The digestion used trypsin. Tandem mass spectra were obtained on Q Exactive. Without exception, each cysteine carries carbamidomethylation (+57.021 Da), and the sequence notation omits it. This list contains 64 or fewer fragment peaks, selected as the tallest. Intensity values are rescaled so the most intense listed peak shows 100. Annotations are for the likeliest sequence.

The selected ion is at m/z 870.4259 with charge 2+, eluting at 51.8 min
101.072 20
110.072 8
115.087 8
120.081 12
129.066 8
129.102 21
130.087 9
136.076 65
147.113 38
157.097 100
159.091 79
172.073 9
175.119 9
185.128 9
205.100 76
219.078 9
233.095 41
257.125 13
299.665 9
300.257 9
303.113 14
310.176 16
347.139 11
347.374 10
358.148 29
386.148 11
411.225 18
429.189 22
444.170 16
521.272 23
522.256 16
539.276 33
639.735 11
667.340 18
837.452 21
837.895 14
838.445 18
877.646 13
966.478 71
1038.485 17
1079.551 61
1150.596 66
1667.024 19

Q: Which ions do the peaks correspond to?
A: 147.113 y1 +K; 310.176 y2 +Y; 411.225 y3 +T; 539.276 y4 +Q; 667.340 y5 +Q; 837.452 y7 +GI; 966.478 y8 +E; 1150.596 y10 +AI; 233.095 b2 +TM; 347.139 b3 +N; 129.102 y1-H2O; 130.087 y1-NH3; 521.272 y4-H2O; 522.256 y4-NH3; 386.148 b4-H2O; 205.100 a2; 172.073 int. NG; 185.128 int. AI; 257.125 int. QQ; 303.113 int. MNG; 358.148 int. NGW; 429.189 int. NGWA; 101.072 Imm-Q; 136.076 Imm-Y; 159.091 Imm-W

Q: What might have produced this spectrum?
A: TMNGWAIEGIQQTYK (confidence 99%)

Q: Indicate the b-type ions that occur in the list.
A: b2 and b3.